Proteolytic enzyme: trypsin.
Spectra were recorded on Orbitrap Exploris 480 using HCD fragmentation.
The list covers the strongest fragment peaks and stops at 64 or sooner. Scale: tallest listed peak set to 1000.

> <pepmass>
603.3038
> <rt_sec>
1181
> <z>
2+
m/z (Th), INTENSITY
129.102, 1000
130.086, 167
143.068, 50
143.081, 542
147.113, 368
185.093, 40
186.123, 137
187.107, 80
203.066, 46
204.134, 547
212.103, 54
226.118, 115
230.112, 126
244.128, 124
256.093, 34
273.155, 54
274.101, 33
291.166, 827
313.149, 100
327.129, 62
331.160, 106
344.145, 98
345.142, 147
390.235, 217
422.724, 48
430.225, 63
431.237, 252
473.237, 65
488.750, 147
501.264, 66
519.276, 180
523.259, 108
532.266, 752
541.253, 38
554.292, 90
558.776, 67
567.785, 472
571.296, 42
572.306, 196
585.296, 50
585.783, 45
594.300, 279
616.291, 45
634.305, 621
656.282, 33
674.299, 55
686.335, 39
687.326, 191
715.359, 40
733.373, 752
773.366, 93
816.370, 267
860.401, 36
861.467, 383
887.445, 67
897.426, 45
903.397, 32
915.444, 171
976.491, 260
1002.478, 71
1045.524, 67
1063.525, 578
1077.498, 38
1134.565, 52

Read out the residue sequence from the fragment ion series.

The precursor appears at m/z 603.3038 with charge 2+; its neutral mass is 1204.593 Da.

y series, reading in from the C-terminus, initial value water plus a proton (19.018):
y1 147.113: +128.095 = K
y2 204.134: +57.021 = G
y3 291.166: +87.032 = S
y4 390.235: +99.069 = V
y5 519.276: +129.041 = E
y6 634.305: +115.029 = D
y7 733.373: +99.068 = V
y8 861.467: +128.094 = K
y9 976.491: +115.024 = D
y10 1063.525: +87.034 = S
y11 1134.565: +71.040 = A
Final y -> MH+: 71.04 = A

b fragments, read from the N-terminus, starting with one proton (1.007):
b2 143.081: +142.074 = tentatively A + A
b3 230.112: +87.031 = S
b4 345.142: +115.030 = D
b5 473.237: +128.095 = K
b6 572.306: +99.069 = V
b7 687.326: +115.020 = D
b8 816.370: +129.044 = E
b9 915.444: +99.074 = V
b10 1002.478: +87.034 = S
What remains between the final b ion and the whole peptide (MH+, less water)? 185.11 = a gap consistent with G + K

The peptide assignment is AASDKVDEVSGK, for which the calculated mass is 1204.594 Da.

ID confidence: near certain, 99%
Identified fragments:
129.10,y1-H2O
130.09,y1-NH3
143.08,b2
147.11,y1
186.12,y2-H2O
187.11,y2-NH3
203.07,SD internal
204.13,y2
212.10,b3-H2O
230.11,b3
244.13,DK internal
256.09,ASD-H2O internal
273.16,y3-H2O
274.10,ASD internal
291.17,y3
313.15,SDK-H2O internal
327.13,b4-H2O
331.16,SDK internal
344.15,VDE internal
345.14,b4
390.24,y4
422.72,y8-NH3^2+
431.24,y8^2+
473.24,b5
488.75,y9^2+
501.26,y5-H2O
519.28,y5
523.26,y10-H2O^2+
532.27,y10^2+
554.29,b6-H2O
558.78,y11-H2O^2+
567.79,y11^2+
572.31,b6
594.30,prec-H2O^2+
616.29,y6-H2O
634.31,y6
687.33,b7
715.36,y7-H2O
733.37,y7
816.37,b8
861.47,y8
887.45,a9
897.43,b9-H2O
915.44,b9
976.49,y9
1002.48,b10
1045.52,y10-H2O
1063.53,y10
1134.57,y11